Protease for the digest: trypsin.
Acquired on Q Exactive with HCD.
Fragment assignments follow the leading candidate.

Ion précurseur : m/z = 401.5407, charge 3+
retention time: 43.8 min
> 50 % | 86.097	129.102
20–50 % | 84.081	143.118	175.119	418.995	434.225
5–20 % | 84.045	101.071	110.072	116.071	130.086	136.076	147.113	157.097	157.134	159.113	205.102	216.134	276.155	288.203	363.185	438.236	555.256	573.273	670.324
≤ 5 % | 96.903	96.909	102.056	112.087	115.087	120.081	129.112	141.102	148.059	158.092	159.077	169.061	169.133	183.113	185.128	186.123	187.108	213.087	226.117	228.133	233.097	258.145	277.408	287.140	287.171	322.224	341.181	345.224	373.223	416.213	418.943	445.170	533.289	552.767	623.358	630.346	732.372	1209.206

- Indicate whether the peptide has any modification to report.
  None to report.

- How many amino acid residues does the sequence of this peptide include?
  11 amino acid residues.

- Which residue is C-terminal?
  E = glutamate.

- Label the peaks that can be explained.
  148.059: y1; 276.155: y2; 363.185: y3; 434.225: y4; 533.289: y5; 630.346: y6; 233.097: b2; 573.273: b5; 287.140: b5^2; 670.324: b6; 258.145: y2-H2O; 416.213: y4-H2O; 555.256: b5-H2O; 205.102: a2; 84.045: imm E-H2O; 84.081: imm K-NH3; 102.056: imm E

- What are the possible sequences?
  TMKPDPVASKE 99%

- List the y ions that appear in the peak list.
  y1, y2, y3, y4, y5 and y6.

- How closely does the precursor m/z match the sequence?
  With a calculated m/z of 401.5410, the error comes to -0.8 ppm.

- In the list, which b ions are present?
  b2, b5 and b6.